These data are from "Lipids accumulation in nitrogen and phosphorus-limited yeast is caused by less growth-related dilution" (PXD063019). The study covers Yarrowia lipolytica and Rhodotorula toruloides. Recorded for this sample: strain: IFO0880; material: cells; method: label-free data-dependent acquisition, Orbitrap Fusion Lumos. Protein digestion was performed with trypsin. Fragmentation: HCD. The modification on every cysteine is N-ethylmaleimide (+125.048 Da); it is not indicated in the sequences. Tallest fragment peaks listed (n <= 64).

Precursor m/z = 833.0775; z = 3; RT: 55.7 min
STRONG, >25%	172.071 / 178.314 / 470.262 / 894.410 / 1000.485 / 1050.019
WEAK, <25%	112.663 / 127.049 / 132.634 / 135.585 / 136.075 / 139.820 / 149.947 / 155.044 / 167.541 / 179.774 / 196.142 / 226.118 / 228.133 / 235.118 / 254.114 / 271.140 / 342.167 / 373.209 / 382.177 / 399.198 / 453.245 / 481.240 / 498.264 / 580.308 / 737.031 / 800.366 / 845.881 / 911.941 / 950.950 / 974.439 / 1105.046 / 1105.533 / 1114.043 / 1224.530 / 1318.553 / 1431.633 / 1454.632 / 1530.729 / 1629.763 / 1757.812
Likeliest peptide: GNVQVVLPHVTESYSSSQDPPEK [very high]
Precursor error: -1.0 ppm
Intensity explained: 77%
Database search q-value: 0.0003
Order taken from the database: G1-N2, H9-V10, T11-E12, S13-Y14, S17-D19, P21-K23
Peaks accounted for: 373.209 (y3 +PEK), 470.262 (y4 +P), 800.366 (y7 +SQD), 974.439 (y9 +SS), 1224.530 (y11 +SY), 1454.632 (y13 +TE), 845.881 (y15^2 +HV), 894.410 (y16^2 +P), 950.950 (y17^2 +L), 1000.485 (y18^2 +V), 1050.019 (y19^2 +V), 1114.043 (y20^2 +Q), 172.071 (b2 +GN), 271.140 (b3 +V), 399.198 (b4 +Q), 498.264 (b5 +V), 1105.046 (y20-H2O^2), 1105.533 (y20-NH3^2), 155.044 (b2-NH3), 254.114 (b3-NH3), 382.177 (b4-NH3), 481.240 (b5-NH3), 580.308 (b6-NH3), 228.133 (internal-VQ), 235.118 (internal-PH), 136.075 (Y immonium)